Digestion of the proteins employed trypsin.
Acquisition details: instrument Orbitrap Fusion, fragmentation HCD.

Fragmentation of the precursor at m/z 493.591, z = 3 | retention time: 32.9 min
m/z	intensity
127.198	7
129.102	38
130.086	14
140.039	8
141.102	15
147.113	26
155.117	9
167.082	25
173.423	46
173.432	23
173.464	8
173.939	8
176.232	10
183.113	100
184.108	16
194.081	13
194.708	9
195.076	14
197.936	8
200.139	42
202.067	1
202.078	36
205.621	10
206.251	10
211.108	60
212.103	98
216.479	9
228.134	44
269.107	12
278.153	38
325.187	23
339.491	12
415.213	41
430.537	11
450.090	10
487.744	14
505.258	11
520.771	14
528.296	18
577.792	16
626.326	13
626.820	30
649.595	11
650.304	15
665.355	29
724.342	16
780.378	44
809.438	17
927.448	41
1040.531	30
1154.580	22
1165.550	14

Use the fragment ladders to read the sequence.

The precursor ion (m/z 493.591, charge 3+) has a neutral mass of 1477.751 Da.

Starting from water plus a proton (19.018), the y series reads from the C-terminus:
y1 147.113: +128.095 = K
y2 278.153: +131.040 = M
y3 415.213: +137.060 = H
y4 528.296: +113.083 = L/I
y5 665.355: +137.059 = H
y6 780.378: +115.023 = D
y7 927.448: +147.070 = F
y8 1040.531: +113.083 = L/I
y9 1154.580: +114.049 = N
Taking the last y ion from MH+ leaves 324.18 = a gap that this step does not resolve

Starting from a proton (1.007), the b series reads from the N-terminus:
b2 228.134: +227.127 = a gap that may be A + R, or L/I + N, or Q + V (this step gives no order)
b3 325.187: +97.053 = P

Partial sequence: {227.127}PNLFDHLHMK. Read L as L or I.

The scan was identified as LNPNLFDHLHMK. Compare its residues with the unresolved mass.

227.127 Da is LN, whose residues add up to 227.127.
The peptide's calculated mass is 1477.750 Da.

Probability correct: 99%
Matched peaks: 212.103 [internal-NP] | 211.108 [b2-NH3] | 780.378 [y6] | 228.134 [b2] | 200.139 [a2] | 927.448 [y7] | 415.213 [y3] | 129.102 [y1-H2O] | 278.153 [y2] | 1040.531 [y8] | 665.355 [y5] | 147.113 [y1] | 325.187 [b3] | 1154.580 [y9] | 528.296 [y4] | 577.792 [y9^2] | 184.108 [internal-NP-CO] | 724.342 [internal-PNLFDH] | 520.771 [y8^2] | 130.086 [y1-NH3] | 269.107 [internal-HM]